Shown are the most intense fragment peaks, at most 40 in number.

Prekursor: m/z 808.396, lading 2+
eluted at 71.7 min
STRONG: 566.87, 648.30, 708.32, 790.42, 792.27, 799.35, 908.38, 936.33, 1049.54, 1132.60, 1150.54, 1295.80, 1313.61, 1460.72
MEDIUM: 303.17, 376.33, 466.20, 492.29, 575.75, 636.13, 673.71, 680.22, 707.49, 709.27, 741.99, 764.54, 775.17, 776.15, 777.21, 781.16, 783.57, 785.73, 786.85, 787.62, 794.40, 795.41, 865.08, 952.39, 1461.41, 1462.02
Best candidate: (tmt)-FDTDVELTYFH [0.99]
Share of listed intensity explained: 51%
Cleavages seen: 7 of 10
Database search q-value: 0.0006
Species: Mus musculus
Neutral mass: 1614.777 Da
Specificity: one end was not made by the enzyme
Peak labels: y(2)+ +FH = 303.17, y(3)+ +Y = 466.20, y(7)+ = 908.38, b(2)+ +(tmt)-FD = 492.29, b(4)+ +TD = 708.32, b(6)+ +VE = 936.33, b(7)+ +L = 1049.54, b(8)+ +T = 1150.54, b(9)+ +Y = 1313.61, b(10)+ +F = 1460.72, b(8)-H2O+ = 1132.60, y(5)+ or a(4)+ = 680.22, precursor-H2O++ = 799.35, b(4)+ isotope = 709.27

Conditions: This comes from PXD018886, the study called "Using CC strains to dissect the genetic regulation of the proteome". Sample origin: Mus musculus. The sample: material: liver; strain: Collaborative Cross inbred strains (mixed); mixed: 10 Collaborative Cross mice of both sexes plus pooled reference channel. Proteolysis: trypsin. Acquired on Orbitrap Fusion Lumos with CID. Fragment m/z values are accurate only to about 0.5.